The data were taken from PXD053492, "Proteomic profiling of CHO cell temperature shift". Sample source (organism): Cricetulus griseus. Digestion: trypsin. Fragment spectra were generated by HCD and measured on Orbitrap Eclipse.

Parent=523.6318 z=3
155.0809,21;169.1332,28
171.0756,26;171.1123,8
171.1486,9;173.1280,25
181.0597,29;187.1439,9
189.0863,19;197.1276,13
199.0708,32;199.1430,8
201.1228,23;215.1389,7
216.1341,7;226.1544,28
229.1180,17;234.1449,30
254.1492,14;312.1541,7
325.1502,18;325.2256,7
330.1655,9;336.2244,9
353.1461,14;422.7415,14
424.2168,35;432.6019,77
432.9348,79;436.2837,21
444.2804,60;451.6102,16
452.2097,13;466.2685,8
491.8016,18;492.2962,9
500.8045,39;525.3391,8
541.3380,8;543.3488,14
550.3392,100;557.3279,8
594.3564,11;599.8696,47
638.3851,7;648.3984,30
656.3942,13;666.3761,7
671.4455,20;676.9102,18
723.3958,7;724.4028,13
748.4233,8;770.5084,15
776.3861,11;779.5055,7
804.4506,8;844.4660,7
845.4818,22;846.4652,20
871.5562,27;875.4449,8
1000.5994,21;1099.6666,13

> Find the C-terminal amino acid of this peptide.
Residue: lysine (K).

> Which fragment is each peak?
155.0809 -> internal GP, 169.1332 -> internal PV-CO, 171.1486 -> internal VV-CO, 173.1280 -> internal TV-CO, 189.0863 -> a2, 197.1276 -> internal PV, 199.0708 -> b2-H2O, 199.1430 -> internal VV, 201.1228 -> internal TV, 216.1341 -> y2-H2O, 229.1180 -> internal VE, 234.1449 -> y2, 254.1492 -> internal GPV, 312.1541 -> internal VET-H2O, 330.1655 -> internal VET, 336.2244 -> y6²⁺, 353.1461 -> b4-H2O, 432.6019 -> y12³⁺, 432.9348 -> y12³⁺ M+1, 436.2837 -> y8²⁺, 444.2804 -> y4, 451.6102 -> y13³⁺, 452.2097 -> b5-H2O, 491.8016 -> y9-H2O²⁺, 492.2962 -> y9-NH3²⁺, 500.8045 -> y9²⁺, 525.3391 -> y5-H2O, 541.3380 -> y10-H2O²⁺, 543.3488 -> y5, 550.3392 -> y10²⁺, 599.8696 -> y11²⁺, 648.3984 -> y12²⁺, 671.4455 -> y6, 676.9102 -> y13²⁺, 770.5084 -> y7, 871.5562 -> y8, 1000.5994 -> y9, 1099.6666 -> y10

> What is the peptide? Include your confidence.
* ESGPVVETVKVPLSK - very high